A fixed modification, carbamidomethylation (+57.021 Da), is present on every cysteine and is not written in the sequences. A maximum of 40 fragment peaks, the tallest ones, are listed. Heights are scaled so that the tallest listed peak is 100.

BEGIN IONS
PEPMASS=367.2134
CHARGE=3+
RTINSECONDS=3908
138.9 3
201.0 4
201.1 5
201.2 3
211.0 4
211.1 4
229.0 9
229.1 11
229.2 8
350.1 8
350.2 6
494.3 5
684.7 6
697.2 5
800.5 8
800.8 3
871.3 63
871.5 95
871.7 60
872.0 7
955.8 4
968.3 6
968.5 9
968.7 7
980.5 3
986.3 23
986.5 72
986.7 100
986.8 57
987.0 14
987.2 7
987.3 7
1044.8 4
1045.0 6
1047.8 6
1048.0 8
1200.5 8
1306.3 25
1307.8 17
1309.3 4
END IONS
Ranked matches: unidentified
Observed mass: 1098.618 Da

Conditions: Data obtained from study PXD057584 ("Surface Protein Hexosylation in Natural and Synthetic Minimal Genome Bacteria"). Species listed for the study: Mycoplasmoides genitalium G37 and Mycoplasma mycoides subsp. capri str. GM12. The study tests whether the surface protein hexosylation system, which uses hexoses cleaved from exogenous oligosaccharides, is conserved in minimal-genome mycoplasmas, including the synthetic minimal bacterium JCVI-Syn3A. Membrane-enriched proteins were digested and analysed by LC-MS/MS to find hexosylated peptides and sites. Recorded for this sample: strain: JCVI-Syn3A; material: membrane-enriched cell fraction; genotype: synthetic minimal genome; medium: SP4 medium with 3 mg/mL maltose; time: stationary phase; extract: trypsin/Lys-C digest, C18 cleanup. Protease used: trypsin. Data acquired on LTQ Orbitrap Velos Pro. Expect fragment mass errors of up to 0.5 m/z.